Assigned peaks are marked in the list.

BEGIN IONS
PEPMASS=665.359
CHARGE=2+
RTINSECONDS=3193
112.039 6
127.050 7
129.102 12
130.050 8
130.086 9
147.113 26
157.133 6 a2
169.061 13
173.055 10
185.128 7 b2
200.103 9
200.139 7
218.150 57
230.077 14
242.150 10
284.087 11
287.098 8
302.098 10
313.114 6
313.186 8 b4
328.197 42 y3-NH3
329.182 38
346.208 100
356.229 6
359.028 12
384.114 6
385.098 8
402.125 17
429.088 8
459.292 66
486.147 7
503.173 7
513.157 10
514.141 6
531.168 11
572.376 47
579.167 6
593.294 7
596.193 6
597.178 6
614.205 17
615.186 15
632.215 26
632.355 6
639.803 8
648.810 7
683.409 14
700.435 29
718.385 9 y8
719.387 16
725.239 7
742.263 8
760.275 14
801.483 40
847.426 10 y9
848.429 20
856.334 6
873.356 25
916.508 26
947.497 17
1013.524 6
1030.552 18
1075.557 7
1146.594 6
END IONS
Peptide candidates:
1. LAAGAVESTGGALGR [very likely, 90%]
Molecular formula: C55H96N18O20
Cleavages seen: 4 of 14
Taxon: Chlamydomonas reinhardtii
Precursor neutral mass: 1328.703 Da
Order not shown by the fragments: L1-A2, A3-G4, A5-V6, S8-R15

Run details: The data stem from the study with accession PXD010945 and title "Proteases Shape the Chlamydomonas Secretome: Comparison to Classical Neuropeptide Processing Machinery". Species sampled: Chlamydomonas reinhardtii. Proteins were proteolysed with trypsin. Note that the instrument was Orbitrap Fusion.